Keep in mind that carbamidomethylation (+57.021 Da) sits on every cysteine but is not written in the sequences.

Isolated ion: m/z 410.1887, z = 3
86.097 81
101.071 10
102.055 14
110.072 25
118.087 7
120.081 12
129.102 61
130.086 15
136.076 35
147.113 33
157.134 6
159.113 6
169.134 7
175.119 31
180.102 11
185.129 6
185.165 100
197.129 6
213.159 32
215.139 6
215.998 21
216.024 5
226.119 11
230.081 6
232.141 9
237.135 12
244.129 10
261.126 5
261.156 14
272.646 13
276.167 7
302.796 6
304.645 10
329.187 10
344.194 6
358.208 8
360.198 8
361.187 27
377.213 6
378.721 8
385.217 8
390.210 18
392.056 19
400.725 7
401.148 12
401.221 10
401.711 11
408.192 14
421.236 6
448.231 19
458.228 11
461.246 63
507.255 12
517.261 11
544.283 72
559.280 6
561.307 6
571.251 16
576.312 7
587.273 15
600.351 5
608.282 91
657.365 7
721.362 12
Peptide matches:
1. KDVDEAYM(ox)NK 90%
Chemical formula: C51H81N13O20S
Precursor mass error: +0.1 ppm
Cleavages seen: 7 of 9
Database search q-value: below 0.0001
From protein: Keratin, type II cytoskeletal 8 (Krt8, P11679)
Position in protein: 204-213
Taxon: Mus musculus
Precursor neutral mass: 1227.544 Da
Stretches of unproven order: K1-D2, V3-D4
Peaks accounted for: 102.055 = immonium E, 129.102 = y1-H2O, 130.086 = y1-NH3, 136.076 = immonium Y, 147.113 = y1, 226.119 = b2-H2O, 244.129 = b2, 261.156 = y2, 344.194 = y3-CH4SO, 408.192 = y3, 458.228 = b4, 507.255 = y4-CH4SO, 571.251 = y4, 587.273 = b5

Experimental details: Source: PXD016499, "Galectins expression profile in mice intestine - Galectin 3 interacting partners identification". The sample was taken from Mus musculus. Recorded for this sample: strain: C57BL/6; material: jejunum enterocytes. Protein digestion was performed with trypsin. Fragmented using HCD.